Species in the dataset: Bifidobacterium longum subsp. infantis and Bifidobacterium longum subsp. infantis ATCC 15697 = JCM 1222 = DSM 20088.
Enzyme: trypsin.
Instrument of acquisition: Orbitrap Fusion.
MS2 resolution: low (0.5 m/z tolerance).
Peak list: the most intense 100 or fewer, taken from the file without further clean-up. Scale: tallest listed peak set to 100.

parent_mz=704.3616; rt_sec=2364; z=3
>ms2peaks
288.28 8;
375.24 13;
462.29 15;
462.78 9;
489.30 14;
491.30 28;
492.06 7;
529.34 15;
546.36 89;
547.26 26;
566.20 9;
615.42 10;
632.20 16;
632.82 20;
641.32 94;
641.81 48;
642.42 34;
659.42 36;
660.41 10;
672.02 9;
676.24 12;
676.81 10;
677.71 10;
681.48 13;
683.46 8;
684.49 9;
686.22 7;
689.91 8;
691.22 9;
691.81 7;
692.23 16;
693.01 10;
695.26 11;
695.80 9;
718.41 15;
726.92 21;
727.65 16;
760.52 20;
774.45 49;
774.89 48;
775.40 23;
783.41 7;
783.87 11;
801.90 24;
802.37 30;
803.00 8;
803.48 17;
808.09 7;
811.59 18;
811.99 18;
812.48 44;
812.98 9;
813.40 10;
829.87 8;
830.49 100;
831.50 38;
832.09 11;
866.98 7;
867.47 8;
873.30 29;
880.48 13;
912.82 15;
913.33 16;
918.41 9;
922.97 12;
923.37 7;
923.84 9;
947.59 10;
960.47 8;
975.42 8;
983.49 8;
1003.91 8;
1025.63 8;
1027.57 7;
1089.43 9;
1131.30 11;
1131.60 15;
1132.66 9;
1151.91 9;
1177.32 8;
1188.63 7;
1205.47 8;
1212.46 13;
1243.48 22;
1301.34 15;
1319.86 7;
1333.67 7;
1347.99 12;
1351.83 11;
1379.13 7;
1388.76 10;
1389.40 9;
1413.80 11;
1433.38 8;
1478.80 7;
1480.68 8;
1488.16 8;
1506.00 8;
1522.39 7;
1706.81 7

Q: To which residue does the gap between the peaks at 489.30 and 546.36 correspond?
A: That is a gap of 57.06, so it matches glycine (G) (residue mass 57.02).

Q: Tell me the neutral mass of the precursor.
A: The expression (m/z − 1.00728) × 3 evaluates to 2110.063 Da.

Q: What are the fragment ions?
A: 288.28 [y2+] | 375.24 [y3+] | 489.30 [y4+] | 546.36 [y5+] | 659.42 [y6+] | 760.52 [y7+] | 462.29 [y8++] | 641.32 [y12++] | 491.30 [b4+] | 830.49 [b7+] | 1131.60 [b10+] | 1188.63 [b11+] | 1351.83 [b12+] | 726.92 [b13++] | 783.41 [b14++] | 811.99 [b15++] | 912.82 [b17++] | 529.34 [y5-NH3+] | 683.46 [b6-H2O+] | 1333.67 [b12-H2O+] | 774.45 [b14-H2O++] | 547.26 [y5+ isotope] | 660.41 [y6+ isotope] | 831.50 [b7+ isotope] | 1132.66 [b10+ isotope]

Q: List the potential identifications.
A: FTIEPLEPGFGYTLGNSLR
Confidence: near certain

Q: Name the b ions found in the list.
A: b4, b7, b10, b11, b12, b13, b14, b15 and b17.

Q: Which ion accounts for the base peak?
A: The peak at m/z 830.49 comes from b7+, that is, the first 7 residues (FTIEPLE), charge 1+.